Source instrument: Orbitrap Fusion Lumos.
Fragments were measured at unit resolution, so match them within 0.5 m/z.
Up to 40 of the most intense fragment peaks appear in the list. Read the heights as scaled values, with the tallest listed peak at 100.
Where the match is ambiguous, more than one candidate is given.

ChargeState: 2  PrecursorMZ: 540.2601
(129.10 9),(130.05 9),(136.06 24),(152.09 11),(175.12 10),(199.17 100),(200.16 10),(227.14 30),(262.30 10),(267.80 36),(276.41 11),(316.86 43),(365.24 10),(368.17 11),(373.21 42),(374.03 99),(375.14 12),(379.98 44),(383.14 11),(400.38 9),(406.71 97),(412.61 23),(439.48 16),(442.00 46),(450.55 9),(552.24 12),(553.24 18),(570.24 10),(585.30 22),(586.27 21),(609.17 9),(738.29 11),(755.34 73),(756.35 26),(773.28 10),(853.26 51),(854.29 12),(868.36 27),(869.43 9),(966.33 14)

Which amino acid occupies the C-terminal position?
Lysine, i.e. K.

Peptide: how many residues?
Residue count: 9.

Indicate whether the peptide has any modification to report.
Yes, the following: phosphorylation on S6.

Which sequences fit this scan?
1. ILGQQS[+79.9663]PEK: 99%

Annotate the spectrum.
373.21  y3
853.26  y7
966.33  y8
227.14  b2
129.10  y1-18
570.24  y5-98
755.34  y7-98
868.36  y8-98
609.17  b6-98
199.17  a2
756.35  y7-98 iso1
854.29  y7 iso1
869.43  y8-98 iso1

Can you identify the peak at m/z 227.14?
At m/z 227.14 the ion is b2, which denotes the first 2 residues (IL), charge 1+.

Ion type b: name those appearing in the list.
b2.